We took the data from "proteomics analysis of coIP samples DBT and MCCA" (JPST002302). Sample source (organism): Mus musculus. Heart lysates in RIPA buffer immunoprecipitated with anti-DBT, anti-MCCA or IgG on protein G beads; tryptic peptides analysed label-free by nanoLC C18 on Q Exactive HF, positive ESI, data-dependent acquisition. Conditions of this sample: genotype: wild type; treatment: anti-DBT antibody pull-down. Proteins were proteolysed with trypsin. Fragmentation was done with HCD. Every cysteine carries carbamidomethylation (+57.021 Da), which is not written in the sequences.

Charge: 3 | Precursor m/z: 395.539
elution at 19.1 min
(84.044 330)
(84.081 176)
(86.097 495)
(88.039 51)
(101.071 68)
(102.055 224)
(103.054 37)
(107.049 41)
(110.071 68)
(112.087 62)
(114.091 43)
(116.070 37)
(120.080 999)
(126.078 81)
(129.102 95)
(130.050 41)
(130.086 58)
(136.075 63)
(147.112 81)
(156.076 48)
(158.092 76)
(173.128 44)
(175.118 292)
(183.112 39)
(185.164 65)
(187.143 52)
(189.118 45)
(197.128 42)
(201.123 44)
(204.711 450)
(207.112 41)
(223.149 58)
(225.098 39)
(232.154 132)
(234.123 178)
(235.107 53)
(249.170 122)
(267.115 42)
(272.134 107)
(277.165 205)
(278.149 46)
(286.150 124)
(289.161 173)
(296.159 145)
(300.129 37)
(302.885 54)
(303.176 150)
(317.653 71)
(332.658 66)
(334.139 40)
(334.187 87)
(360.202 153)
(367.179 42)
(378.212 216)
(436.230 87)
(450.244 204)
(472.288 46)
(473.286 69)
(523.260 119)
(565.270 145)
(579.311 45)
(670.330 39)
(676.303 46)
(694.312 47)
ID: [+26.0157]-IHTLEDFQR
Posterior probability: 90%
Backbone bonds with an ion: 8 of 8
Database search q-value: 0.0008
Protein: 3-hydroxyacyl-CoA dehydrogenase type-2 (Hsd17b10, O08756)
Protein positions: 108-116
Residues the ladder does not order: none
Interpreted peaks:
175.12,y1
303.18,y2
450.24,y3
565.27,y4
694.31,y5
523.26,y8++
277.17,b2
378.21,b3
158.09,y1-NH3
286.15,y2-NH3
676.30,y5-H2O
360.20,b3-H2O
473.29,b4-H2O
249.17,a2
84.04,imm. E-H2O
86.10,imm. L/I
88.04,imm. D
101.07,imm. Q
102.06,imm. E
110.07,imm. H
112.09,imm. R-NH3
120.08,imm. F